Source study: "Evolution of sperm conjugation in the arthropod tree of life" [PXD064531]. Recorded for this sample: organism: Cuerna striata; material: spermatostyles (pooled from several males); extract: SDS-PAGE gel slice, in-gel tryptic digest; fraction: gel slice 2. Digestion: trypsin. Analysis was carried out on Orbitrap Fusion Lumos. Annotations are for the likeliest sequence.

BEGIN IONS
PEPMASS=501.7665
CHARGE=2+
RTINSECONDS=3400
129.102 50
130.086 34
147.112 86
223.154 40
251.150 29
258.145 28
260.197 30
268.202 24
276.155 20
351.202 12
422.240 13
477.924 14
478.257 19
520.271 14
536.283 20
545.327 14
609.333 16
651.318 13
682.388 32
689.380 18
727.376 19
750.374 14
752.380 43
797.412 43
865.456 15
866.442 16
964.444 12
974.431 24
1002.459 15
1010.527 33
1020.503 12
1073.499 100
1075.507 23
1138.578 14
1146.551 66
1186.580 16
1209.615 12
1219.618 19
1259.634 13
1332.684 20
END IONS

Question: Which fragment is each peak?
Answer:
- 147.112: y(1)
- 276.155: y(2)
- 752.380: y(6)
- 251.150: b(2)
- 727.376: b(6)
- 129.102: y(1)-18
- 130.086: y(1)-17
- 258.145: y(2)-18
- 223.154: a(2)

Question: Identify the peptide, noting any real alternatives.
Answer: HITFLDEK, probability 99%

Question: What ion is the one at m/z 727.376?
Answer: The ion observed at m/z 727.376 is b(6). It represents the first 6 residues (HITFLD), charge 1+.

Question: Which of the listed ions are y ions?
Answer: y1, y2 and y6.

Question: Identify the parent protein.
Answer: Uncharacterized protein (g.18326, A0A1B6EQF8, Cuerna arida), residues 105 to 112.